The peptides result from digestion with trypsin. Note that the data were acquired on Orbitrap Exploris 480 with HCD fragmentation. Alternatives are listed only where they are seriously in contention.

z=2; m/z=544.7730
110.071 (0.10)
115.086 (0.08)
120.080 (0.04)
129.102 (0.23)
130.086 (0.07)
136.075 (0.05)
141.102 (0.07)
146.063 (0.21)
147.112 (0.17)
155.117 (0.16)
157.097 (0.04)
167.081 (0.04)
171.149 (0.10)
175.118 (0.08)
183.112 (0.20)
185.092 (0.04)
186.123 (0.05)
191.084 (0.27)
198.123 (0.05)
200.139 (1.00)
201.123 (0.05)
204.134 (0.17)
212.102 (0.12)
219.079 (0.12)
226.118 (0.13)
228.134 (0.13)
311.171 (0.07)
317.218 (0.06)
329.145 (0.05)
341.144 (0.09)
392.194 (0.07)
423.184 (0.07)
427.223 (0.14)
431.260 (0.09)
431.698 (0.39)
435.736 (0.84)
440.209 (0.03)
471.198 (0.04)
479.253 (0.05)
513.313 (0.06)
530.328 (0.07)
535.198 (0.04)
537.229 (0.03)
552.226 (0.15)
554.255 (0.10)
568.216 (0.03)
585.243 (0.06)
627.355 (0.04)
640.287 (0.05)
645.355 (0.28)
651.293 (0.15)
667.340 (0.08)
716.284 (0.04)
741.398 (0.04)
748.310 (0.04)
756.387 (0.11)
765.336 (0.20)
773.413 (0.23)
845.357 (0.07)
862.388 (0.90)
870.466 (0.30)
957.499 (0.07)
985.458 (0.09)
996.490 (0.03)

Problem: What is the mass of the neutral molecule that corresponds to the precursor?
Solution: The value is 1087.531 Da, the product of (m/z − 1.00728) and 2.

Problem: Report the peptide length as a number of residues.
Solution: Number of residues: 10.

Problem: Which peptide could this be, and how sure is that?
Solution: MSPQDVNIGK
Assignment confidence: very strong, 99%

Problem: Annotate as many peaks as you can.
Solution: y1-H2O 129.102, y1-NH3 130.086, y1 147.112, y2-H2O 186.123, a2 191.084, y2 204.134, b2 219.079, y3 317.218, int. DVN 329.145, int. PQD 341.144, y8-NH3 2+ 427.223, y4 431.260, y8 2+ 435.736, int. PQDV 440.209, y9 2+ 479.253, y5 530.328, int. PQDVN 554.255, y6 645.355, int. PQDVNI 667.340, y7-NH3 756.387, y7 773.413, y8 870.466, y9 957.499

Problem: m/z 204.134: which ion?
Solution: The ion at m/z 204.134 is y2, corresponding to the last 2 residues (GK), charge 1+.

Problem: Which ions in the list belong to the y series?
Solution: y1, y2, y3, y4, y5, y6, y7, y8 and y9.